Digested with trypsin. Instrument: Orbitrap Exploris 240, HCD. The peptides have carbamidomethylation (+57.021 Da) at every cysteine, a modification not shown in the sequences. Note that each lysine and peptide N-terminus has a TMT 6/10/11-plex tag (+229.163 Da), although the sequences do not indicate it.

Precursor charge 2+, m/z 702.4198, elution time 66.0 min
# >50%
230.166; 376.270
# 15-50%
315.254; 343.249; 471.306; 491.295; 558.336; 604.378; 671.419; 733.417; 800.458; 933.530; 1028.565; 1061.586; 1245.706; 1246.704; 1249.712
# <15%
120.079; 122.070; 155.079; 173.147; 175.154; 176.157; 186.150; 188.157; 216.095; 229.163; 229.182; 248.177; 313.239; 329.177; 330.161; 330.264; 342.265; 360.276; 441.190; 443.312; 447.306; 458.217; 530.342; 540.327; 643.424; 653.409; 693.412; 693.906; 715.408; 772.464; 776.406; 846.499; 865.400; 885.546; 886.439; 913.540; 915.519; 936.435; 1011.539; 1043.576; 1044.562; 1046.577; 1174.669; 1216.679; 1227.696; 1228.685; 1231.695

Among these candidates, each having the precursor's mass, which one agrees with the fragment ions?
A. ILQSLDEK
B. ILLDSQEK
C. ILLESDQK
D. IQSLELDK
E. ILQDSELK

Option D, IQSLELDK.

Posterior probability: 0.99
Peak labels:
ion	m/z
y1	376.270
y2	491.295
y3	604.378
y4	733.417
y5	846.499
y6	933.530
y7	1061.586
b1	343.249
b2	471.306
b3	558.336
b4	671.419
b5	800.458
b6	913.540
b7	1028.565
y4-H2O	715.408
y6-H2O	915.519
y7-H2O	1043.576
y7-NH3	1044.562
b3-H2O	540.327
b4-H2O	653.409
b7-NH3	1011.539
a1	315.254
a2	443.312
a3	530.342
a4	643.424
a5	772.464
a6	885.546
p-H2O++	693.412
p-NH3++	693.906
int(QS)	216.095
int(QSL)	329.177
int(SLE)	330.161
int(QSLE)	458.217
tag ion	230.166